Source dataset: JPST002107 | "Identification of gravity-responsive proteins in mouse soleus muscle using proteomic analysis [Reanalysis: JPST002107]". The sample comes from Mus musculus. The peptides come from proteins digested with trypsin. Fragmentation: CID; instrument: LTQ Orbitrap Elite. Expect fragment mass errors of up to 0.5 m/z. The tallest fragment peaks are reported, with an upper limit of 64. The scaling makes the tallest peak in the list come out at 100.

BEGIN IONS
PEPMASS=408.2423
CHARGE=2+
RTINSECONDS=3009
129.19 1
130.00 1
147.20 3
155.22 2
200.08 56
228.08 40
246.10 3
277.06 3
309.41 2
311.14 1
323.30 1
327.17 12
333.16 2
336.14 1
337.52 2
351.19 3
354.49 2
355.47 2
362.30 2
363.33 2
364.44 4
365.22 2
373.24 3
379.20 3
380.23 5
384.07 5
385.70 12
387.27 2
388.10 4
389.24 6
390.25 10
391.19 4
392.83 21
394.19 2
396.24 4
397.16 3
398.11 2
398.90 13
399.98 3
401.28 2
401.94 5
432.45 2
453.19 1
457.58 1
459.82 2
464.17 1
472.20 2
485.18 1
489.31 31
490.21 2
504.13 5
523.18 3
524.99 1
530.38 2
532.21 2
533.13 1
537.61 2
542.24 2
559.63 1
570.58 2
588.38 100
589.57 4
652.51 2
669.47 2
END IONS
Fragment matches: y1 +K (147.20), y2 +V (246.10), y4 +GW (489.31), y5 +V (588.38), y6^2+ +L (351.19), b2 +(cam)-GL (228.08), b3 +V (327.17), b6 +GWV (669.47), y4-NH3 (472.20), a2 (200.08), prec-H2O^2+ (398.90), y4 isotope (490.21), y5 isotope (589.57)
Candidates:
1) (cam)-GLVGWVK (probable, 85%)
Intensity explained: 63% | Cleavages seen: 5 of 6 | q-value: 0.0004 | Protein's organism: Mus musculus | Residues whose order the peaks leave open: G4-W5